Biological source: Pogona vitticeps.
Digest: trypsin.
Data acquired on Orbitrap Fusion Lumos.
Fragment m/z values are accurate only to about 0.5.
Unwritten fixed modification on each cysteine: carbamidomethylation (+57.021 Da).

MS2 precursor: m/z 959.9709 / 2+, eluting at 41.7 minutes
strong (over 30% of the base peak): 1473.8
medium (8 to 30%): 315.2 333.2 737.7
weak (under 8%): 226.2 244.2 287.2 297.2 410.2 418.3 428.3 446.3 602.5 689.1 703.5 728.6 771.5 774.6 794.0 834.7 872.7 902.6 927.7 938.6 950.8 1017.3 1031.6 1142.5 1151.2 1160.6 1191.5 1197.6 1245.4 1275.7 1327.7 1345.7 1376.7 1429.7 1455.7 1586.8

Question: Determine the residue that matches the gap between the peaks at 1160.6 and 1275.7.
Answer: Taking the difference yields 115.1, in agreement with aspartate (D), residue mass 115.0.

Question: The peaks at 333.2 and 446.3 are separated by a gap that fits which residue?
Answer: The gap equals 113.1 and corresponds to leucine or isoleucine (L/I), which has a residue mass of 113.1.

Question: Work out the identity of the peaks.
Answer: 602.5 is y5 | 703.5 is y6 | 774.6 is y7 | 902.6 is y8 | 1031.6 is y9 | 1160.6 is y10 | 1275.7 is y11 | 1376.7 is y12 | 1473.8 is y13 | 737.7 is y13^2 | 1586.8 is y14 | 794.0 is y14^2 | 333.2 is b4 | 446.3 is b5 | 1455.7 is y13-18 | 728.6 is y13-18^2 | 244.2 is b3-18 | 315.2 is b4-18 | 428.3 is b5-18 | 418.3 is a5

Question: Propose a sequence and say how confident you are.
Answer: SSSAIPTDEEQATGLERK
Confidence in the match: 99%

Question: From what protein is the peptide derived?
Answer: Cytochrome c oxidase subunit 5B, mitochondrial (COX5B, A0ABM5G0W0), residues 33 to 50.

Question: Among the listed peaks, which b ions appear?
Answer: b4 and b5.

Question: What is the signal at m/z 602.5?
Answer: m/z: 602.5 | Ion: y5 | Description: the last 5 residues (GLERK), charge 1+